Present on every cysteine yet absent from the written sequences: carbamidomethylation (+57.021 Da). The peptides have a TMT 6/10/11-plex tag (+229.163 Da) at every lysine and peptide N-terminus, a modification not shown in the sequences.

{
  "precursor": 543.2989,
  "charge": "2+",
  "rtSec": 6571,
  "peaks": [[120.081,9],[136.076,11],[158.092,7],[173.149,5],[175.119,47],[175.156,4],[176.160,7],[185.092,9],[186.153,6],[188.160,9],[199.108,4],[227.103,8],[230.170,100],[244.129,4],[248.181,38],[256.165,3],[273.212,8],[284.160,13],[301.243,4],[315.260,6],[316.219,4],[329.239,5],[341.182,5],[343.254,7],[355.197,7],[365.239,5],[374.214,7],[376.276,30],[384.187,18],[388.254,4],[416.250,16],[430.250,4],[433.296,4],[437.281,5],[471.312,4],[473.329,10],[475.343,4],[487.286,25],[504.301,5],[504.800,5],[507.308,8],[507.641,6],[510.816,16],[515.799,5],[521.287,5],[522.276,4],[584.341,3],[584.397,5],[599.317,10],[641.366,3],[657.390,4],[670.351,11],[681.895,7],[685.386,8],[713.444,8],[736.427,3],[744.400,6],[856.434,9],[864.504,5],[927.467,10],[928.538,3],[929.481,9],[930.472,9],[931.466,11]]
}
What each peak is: {"y1 +R": 175.119, "y5": 599.317, "y6 +A": 670.351, "b1 +W": 416.250, "b2 +A": 487.286, "b3 +P": 584.341, "b4 +T": 685.386, "y1-NH3": 158.092, "y3-NH3": 384.187, "a1": 388.254, "a4": 657.390, "intact tag": 230.170}
Rank 1: WAPTPER
Conf.: 0.98
Could also be: n/a
PTMs: only the fixed ones | Chemical formula: C47[13C]4H77N12[15N]O13 | Calculated mass: 1084.5868 Da | Matched intensity: 39% | Bonds covered: 5 of 6 | From protein: mRNA (2'-O-methyladenosine-N(6)-)-methyltransferase (PCIF1, Q9H4Z3) | Protein positions: 653-659 | Organism: Homo sapiens | Observed mass: 1084.583 Da | Stretches of unproven order: P5-E6
Apparently also in the isolation window: LIQEAAGR (2+, m/z 543.83): y4 374.214, b3 584.397, b4 713.444, y7 744.400

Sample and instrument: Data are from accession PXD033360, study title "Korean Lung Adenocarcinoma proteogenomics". The sample was obtained from Homo sapiens. Conditions of this sample: material: lung tissue; clinical group: never-smoker lung adenocarcinoma without EGFR or ALK alteration; extract: tryptic peptides, high-pH reversed-phase fraction, global proteome; fraction: 20. Protease used: trypsin. Spectra were acquired by HCD fragmentation; the instrument was Q Exactive.